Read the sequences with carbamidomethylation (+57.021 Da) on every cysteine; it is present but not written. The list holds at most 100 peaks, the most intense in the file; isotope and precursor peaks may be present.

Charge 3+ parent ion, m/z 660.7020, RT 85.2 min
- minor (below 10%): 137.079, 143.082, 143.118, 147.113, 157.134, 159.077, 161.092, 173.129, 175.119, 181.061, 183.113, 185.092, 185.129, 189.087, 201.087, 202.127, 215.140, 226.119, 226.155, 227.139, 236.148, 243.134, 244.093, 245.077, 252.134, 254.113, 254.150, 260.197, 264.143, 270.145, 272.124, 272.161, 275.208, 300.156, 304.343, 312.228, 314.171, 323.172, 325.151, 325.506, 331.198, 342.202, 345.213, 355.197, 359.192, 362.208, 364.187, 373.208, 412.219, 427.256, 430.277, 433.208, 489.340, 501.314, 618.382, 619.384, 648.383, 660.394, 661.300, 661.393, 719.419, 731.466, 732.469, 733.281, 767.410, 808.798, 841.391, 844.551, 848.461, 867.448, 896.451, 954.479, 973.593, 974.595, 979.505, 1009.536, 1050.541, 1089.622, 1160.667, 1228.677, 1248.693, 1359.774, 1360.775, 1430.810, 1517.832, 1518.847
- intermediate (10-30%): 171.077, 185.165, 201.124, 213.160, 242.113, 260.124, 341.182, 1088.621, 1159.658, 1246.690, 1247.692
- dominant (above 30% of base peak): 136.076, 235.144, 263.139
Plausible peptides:
* VYVTSALSADELLETIKK (0.99)
Mass error: +0.8 ppm
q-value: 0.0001
Residues whose order the peaks leave open: V1-Y2, T15-I16
Matched peaks:
immonium Y: 136.076
a2: 235.144
b2: 263.139
y11: 1246.690
internal TSA-H2O: 242.113
y11 iso1: 1247.692
y10: 1159.658
y9: 1088.621
internal TSA: 260.124
internal VT: 201.124
internal TS-H2O: 171.077
a2 iso1: 236.148
y6: 731.466
internal VT-CO: 173.129
y4: 489.340
y2: 275.208
y12: 1359.774
y10 iso1: 1160.667
y1: 147.113
y5: 618.382
internal AL: 185.129
internal AL-CO: 157.134
internal VT-H2O: 183.113
internal SA: 159.077
y7: 844.551
internal SAL-H2O: 254.150
internal TSAL: 373.208
immonium Y iso1: 137.079
internal SAL: 272.161
y12 iso1: 1360.775
internal VTSA: 359.192
y8: 973.593
y9 iso1: 1089.622
internal EL: 243.134
b2 iso1: 264.143
y13: 1430.810
y11-H2O: 1228.677
y8 iso1: 974.595
y11 iso2: 1248.693
internal TI: 215.140
b3: 362.208
internal VT iso1: 202.127
internal TS: 189.087
internal DE: 245.077
y14: 1517.832
y5 iso1: 619.384
y6 iso1: 732.469
y14 iso1: 1518.847
internal TS-CO: 161.092
internal YVT: 364.187

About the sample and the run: The peptides come from proteins digested with trypsin. Analysis was carried out on Q Exactive.